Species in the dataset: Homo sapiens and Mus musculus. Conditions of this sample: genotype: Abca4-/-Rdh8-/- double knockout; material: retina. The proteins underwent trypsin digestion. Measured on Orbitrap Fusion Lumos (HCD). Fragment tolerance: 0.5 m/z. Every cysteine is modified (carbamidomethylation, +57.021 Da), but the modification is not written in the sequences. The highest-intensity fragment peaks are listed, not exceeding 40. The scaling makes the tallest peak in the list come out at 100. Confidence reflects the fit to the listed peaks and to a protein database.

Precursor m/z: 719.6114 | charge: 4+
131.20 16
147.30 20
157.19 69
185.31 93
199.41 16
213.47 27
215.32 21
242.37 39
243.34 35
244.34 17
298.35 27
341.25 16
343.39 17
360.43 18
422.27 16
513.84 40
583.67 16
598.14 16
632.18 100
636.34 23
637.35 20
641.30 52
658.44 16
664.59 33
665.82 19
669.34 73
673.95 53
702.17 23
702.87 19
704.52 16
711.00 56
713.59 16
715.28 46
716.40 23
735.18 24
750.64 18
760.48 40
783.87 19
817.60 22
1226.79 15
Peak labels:
* 147.30 = y1
* 583.67 = y10²⁺
* 632.18 = y11²⁺
* 664.59 = y17³⁺
* 702.17 = y18³⁺
* 760.48 = y20³⁺
* 783.87 = y21³⁺
* 817.60 = y22³⁺
* 185.31 = b2
* 298.35 = b3
* 343.39 = b7²⁺
* 750.64 = y7-NH3
* 157.19 = a2
* 715.28 = prec-H2O⁴⁺
Candidates: {"ALLQTASSLAPHMYEPHFNFATVSDK": 0.90}
Modifications: none
Monoisotopic mass: 2874.4011 Da
Matched intensity: 44%
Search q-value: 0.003
Protein's organism: Mus musculus
Precursor neutral mass: 2874.416 Da